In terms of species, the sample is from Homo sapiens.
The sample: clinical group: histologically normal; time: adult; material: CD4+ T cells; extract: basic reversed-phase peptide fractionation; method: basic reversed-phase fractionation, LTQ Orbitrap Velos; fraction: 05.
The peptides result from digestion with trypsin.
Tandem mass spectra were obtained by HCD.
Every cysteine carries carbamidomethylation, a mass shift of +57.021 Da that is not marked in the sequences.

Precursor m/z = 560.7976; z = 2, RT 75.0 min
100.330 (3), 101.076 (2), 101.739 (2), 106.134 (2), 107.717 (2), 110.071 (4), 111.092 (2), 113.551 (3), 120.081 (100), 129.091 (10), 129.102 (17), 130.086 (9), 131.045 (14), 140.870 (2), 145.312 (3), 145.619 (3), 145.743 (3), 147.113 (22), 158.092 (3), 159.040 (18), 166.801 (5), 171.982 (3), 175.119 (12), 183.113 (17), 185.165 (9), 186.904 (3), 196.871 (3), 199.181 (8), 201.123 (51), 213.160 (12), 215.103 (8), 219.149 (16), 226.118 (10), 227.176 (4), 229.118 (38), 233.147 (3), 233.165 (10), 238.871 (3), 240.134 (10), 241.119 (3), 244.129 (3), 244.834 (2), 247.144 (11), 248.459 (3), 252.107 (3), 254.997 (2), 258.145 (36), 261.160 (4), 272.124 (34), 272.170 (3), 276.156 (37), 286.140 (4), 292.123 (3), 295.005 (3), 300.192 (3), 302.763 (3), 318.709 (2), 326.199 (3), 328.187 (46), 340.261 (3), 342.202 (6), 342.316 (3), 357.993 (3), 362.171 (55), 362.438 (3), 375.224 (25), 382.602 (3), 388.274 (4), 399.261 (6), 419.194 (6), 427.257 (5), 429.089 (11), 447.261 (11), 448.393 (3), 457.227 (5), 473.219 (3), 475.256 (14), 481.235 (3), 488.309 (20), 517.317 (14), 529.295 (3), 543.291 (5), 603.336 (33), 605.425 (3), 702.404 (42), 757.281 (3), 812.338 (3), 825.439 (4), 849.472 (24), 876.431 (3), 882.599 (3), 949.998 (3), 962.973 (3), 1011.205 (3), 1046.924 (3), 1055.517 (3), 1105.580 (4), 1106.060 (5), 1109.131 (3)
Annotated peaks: imm. F 120.081 | y1-H2O 129.102 | y1-NH3 130.086 | a1 131.045 | y1 147.113 | b1 159.040 | int LV-CO 185.165 | int DL-CO 201.123 | int LV 213.160 | int VD 215.103 | int FV-CO 219.149 | int DL 229.118 | int LF-CO 233.165 | a2 244.129 | int FV 247.144 | y2-H2O 258.145 | int LF 261.160 | b2 272.124 | y2 276.156 | int VDL 328.187 | int LVE 342.202 | int FVD 362.171 | y3 375.224 | b3 419.194 | int VDLV 427.257 | int DLVE 457.227 | int LFVD 475.256 | y4 488.309 | y5 603.336 | y6 702.404 | y7 849.472
Possible identities: {"(carb)-DLFVDLVEK": "almost certain"}
Modifications: carbamylation on the N-terminus | Elemental formula: C51H81N11O17 | Precursor error: -0.5 ppm | Intensity explained: 72% | Source protein: Acidic fibroblast growth factor intracellular-binding protein (FIBP, O43427) | Measured neutral mass: 1119.581 Da | Stretches of unproven order: none